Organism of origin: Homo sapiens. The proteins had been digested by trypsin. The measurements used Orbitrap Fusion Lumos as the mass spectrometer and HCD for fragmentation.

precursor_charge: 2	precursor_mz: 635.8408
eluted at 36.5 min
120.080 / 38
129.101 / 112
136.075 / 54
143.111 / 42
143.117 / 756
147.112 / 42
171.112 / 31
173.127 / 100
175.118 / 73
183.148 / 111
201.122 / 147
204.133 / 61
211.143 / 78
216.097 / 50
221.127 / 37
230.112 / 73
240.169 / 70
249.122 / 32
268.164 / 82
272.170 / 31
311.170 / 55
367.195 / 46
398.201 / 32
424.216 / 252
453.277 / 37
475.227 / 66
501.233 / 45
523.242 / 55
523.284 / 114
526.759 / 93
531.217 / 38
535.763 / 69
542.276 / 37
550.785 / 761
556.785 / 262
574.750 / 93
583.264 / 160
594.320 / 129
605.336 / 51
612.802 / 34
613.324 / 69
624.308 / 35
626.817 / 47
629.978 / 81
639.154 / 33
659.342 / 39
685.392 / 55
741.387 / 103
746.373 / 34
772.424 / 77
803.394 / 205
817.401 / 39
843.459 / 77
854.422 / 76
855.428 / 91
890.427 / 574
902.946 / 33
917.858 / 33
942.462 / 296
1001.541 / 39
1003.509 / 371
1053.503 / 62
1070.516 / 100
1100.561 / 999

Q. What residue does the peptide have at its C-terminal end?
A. It is arginine (R).

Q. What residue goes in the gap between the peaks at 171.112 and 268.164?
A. Gap: 97.052 | Match: proline (P) | Residue mass: 97.053

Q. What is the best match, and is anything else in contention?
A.
#1 (cam)-IPLSGSNQEIR, probability 0.85
#2 something else, probability 0.15

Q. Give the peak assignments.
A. a1+ 143.117 | b1+ 171.112 | int(LS-CO) 173.127 | y1+ 175.118 | int(PL-CO) 183.148 | int(LS) 201.122 | int(PL) 211.143 | a2+ 240.169 | b2+ 268.164 | y10-NH3++ 542.276 | y10++ 550.785 | b6-H2O+ 594.320 | y5+ 659.342 | y6+ 746.373 | y7+ 803.394 | y8+ 890.427 | y9+ 1003.509 | y10+ 1100.561

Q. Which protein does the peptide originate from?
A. Ermin (ERMN, Q8TAM6), residues 118 to 128.

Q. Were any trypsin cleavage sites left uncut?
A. It has none.

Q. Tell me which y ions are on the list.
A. y1, y5, y6, y7, y8, y9 and y10.

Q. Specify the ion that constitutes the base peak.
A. The signal at m/z 1100.561 corresponds to y10+, namely the last 10 residues (PLSGSNQEIR), charge 1+.